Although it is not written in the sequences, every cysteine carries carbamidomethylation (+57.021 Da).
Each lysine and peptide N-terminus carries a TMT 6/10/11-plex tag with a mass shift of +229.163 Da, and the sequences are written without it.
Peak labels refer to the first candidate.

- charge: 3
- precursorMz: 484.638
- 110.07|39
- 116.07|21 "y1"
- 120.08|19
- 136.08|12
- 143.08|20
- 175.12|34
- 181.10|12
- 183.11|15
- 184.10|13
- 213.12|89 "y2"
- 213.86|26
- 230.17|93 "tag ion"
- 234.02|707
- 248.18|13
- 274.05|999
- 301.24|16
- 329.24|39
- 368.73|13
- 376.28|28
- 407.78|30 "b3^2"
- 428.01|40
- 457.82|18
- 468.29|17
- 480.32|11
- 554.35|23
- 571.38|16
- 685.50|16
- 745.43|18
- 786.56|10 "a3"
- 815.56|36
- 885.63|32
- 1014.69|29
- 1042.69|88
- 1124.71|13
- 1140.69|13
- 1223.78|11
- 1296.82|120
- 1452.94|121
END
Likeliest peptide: KVQVQPTPP
Confidence: 90%
Modified residues: only the fixed ones
Molecular formula: C61[13C]8H116N14[15N]2O17
Bonds covered: 3 of 8
Taxon: Homo sapiens
Precursor neutral mass: 1450.892 Da
Order not fixed by the main ion series: K1-Q3, V4-T7

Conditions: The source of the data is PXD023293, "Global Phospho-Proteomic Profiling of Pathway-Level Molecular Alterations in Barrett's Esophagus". Organism(s): Homo sapiens. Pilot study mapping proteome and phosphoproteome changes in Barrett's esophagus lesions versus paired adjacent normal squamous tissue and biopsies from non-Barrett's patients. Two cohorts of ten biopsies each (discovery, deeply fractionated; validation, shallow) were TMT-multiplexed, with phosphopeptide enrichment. Sample details: material: esophageal biopsy; multiplexed: Barrett's esophagus, paired adjacent normal and non-Barrett's control biopsies. Digestion enzyme: trypsin. Spectrometer: Q Exactive HF-X. Charge deconvolution was applied to those fragments whose charge was readable.